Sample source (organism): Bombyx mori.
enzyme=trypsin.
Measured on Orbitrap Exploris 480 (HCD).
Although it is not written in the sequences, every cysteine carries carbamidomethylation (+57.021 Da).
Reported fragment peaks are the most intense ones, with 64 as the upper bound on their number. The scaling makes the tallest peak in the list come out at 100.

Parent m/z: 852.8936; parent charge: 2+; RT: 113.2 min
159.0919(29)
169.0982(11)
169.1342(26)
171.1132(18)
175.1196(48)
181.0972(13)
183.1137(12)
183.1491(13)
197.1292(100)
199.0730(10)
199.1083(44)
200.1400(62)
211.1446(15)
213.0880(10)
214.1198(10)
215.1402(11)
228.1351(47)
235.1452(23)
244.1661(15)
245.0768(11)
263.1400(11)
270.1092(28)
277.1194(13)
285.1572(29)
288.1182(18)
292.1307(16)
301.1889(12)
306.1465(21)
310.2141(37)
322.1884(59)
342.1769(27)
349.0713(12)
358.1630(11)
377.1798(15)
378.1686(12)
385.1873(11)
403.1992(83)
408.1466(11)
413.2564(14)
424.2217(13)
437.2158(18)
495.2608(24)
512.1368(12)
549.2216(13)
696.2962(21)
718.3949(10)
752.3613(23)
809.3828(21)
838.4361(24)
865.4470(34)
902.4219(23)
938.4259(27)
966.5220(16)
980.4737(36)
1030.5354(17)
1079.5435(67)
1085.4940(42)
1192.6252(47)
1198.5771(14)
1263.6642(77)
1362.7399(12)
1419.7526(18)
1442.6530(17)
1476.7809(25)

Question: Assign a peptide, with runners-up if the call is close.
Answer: VYDELFEIFGDSDR 0.99

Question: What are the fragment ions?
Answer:
175.1196 y1
235.1452 a2
263.1400 b2
377.1798 y3
378.1686 b3
696.2962 y6
809.3828 y7
938.4259 y8
1085.4940 y9
1198.5771 y10
1442.6530 y12
Probably co-isolated: NLGGVAIVDLSLDDFR (2+, m/z 852.45): b2 228.1351, b3 285.1572, y2 322.1884, b4 342.1769, y3 437.2158, y6 752.3613, y7 865.4470, y8 980.4737, y9 1079.5435, y10 1192.6252, y11 1263.6642, y12 1362.7399, y13 1419.7526, y14 1476.7809